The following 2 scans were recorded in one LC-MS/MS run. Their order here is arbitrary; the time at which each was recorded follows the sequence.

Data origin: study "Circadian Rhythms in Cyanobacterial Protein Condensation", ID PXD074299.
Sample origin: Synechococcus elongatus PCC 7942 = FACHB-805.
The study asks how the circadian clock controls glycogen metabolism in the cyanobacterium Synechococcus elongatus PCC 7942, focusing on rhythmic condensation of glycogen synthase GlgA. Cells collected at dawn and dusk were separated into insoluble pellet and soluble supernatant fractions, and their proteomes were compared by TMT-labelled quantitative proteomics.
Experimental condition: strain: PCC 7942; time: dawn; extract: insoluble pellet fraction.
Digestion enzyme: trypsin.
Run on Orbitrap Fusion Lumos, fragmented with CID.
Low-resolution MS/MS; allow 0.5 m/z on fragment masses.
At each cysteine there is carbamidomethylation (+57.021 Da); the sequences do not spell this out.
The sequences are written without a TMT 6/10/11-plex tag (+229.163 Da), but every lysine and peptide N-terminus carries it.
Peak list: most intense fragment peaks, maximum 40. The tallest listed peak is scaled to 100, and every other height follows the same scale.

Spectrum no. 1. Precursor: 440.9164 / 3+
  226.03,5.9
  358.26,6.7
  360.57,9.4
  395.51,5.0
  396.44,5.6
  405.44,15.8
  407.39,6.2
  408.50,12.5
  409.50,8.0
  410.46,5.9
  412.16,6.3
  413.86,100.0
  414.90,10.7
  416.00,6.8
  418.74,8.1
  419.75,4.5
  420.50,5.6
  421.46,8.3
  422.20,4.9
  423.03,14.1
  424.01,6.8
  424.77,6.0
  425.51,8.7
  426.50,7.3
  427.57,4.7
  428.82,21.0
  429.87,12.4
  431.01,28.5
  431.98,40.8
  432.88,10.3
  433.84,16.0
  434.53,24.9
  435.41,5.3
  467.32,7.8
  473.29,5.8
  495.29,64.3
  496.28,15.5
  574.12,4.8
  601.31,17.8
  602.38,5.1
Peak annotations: y4 (473.29), y5 (601.31), y7^2+ (413.86), b1 (358.26), b2 (495.29), b4^2+ (360.57), a2 (467.32), b2 M+1 (496.28), y5 M+1 (602.38)
Likeliest peptide: QHPQQQVAR
Reliability: high, 95%
tR = 47.8 min

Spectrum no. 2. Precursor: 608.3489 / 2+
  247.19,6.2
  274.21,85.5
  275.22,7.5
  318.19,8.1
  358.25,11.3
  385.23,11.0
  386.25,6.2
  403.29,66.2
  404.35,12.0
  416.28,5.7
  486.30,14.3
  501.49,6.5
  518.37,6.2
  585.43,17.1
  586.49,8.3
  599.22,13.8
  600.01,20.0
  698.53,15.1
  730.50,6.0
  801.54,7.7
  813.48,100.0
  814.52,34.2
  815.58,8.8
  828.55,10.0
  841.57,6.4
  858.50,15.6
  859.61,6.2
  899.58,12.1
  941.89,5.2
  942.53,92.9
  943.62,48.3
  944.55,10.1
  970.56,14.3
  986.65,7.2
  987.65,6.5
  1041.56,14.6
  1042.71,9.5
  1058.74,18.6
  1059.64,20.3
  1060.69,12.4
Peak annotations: y2 (274.21), y3 (403.29), y4 (518.37), y6 (730.50), y7 (858.50), b1 (358.25), b2 (486.30), b3 (585.43), b4 (698.53), b5 (813.48), b6 (942.53), b7 (1041.56), y3-H2O (385.23), y7-NH3 (841.57), precursor-H2O^2+ (599.22), y3 M+1 (404.35), b3 M+1 (586.49), b5 M+1 (814.52), y7 M+1 (859.61), b6 M+1 (943.62), b7 M+1 (1042.71)
Likeliest peptide: QQVLDEVR
Reliability: very high, 99%
tR = 61.9 min